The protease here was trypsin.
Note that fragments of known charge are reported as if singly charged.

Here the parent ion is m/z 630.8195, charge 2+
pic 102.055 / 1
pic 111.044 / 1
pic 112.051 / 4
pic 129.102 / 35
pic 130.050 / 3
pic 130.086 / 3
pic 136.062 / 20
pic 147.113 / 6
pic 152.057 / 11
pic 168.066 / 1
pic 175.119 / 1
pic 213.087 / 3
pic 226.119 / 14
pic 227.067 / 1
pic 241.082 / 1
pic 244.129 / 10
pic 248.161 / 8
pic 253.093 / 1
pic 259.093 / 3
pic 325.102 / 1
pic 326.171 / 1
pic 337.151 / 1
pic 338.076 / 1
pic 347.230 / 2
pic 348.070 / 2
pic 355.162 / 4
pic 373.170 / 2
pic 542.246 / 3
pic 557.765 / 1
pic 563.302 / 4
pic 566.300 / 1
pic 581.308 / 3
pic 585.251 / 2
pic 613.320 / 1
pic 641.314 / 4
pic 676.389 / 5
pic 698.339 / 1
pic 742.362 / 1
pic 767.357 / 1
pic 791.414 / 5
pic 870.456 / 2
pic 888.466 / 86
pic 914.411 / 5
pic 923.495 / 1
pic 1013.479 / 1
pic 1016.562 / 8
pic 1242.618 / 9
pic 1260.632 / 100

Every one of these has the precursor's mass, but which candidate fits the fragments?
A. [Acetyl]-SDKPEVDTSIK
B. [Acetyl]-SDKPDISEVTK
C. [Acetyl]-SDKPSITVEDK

Answer B: [Acetyl]-SDKPDISEVTK. b and y ions with a match: 12 for A, 16 for B and 9 for C.

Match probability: 99%
Annotated peaks: 102.055 a1 | 129.102 y1-H2O | 130.050 b1 | 130.086 y1-NH3 | 147.113 y1 | 227.067 b2-H2O | 248.161 y2 | 326.171 int(PDI) | 347.230 y3 | 355.162 b3-H2O | 373.170 b3 | 542.246 int(PDISE) | 557.765 b10++ | 563.302 y5 | 566.300 y10++ | 585.251 b5 | 641.314 int(PDISEV) | 676.389 y6 | 698.339 b6 | 767.357 b7-H2O | 791.414 y7 | 870.456 y8-H2O | 888.466 y8 | 914.411 b8 | 1013.479 b9 | 1016.562 y9 | 1260.632 p